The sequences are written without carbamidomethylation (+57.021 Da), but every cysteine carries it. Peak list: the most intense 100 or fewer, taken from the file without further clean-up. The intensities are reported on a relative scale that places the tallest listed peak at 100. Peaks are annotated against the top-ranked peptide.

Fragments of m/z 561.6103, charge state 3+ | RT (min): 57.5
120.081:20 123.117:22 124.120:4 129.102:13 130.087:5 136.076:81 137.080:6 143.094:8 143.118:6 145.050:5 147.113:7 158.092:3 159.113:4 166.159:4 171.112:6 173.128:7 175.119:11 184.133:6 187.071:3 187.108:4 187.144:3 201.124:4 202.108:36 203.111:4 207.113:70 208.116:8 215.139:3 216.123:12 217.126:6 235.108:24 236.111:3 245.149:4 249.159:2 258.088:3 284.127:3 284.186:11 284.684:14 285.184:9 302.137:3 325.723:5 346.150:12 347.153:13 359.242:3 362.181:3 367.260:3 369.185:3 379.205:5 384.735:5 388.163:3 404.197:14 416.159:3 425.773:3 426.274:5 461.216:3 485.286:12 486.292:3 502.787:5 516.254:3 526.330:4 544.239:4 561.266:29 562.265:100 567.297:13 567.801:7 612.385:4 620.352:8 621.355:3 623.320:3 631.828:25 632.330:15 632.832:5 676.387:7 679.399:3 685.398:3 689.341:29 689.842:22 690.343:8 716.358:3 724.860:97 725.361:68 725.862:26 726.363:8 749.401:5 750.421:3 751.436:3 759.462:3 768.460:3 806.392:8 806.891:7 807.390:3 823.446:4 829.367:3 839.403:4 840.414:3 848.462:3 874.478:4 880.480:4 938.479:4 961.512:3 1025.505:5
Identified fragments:
- 175.119: y1
- 379.205: y3
- 620.352: y6
- 749.401: y7
- 848.462: y8
- 502.787: y9++
- 631.828: y11++
- 689.341: y12++
- 724.860: y13++
- 806.392: y14++
- 235.108: b2
- 158.092: y1-NH3
- 362.181: y3-NH3
- 623.320: y11-NH3++
- 207.113: a2
- 187.071: internal-AS(+27.99)
- 120.081: imm F
- 136.076: imm Y
- 137.080: imm Y M+1
- 208.116: a2 M+1
- 236.111: b2 M+1
- 621.355: y6 M+1
- 632.330: y11++ M+1
- 632.832: y11++ M+2
- 689.842: y12++ M+1
- 690.343: y12++ M+2
- 725.361: y13++ M+1
- 725.862: y13++ M+2
- 726.363: y13++ M+3
- 806.891: y14++ M+1
- 807.390: y14++ M+2
Possible peptides:
1. AYAS(+27.99)EERVEGAIFGR [90%]
Chemical formula: C73H111N21O25
Calculated monoisotopic mass: 1681.8060 Da
Error: +1.8 ppm
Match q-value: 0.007

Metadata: Digestion was done with trypsin. Instrument: Q Exactive HF-X; fragmentation: HCD.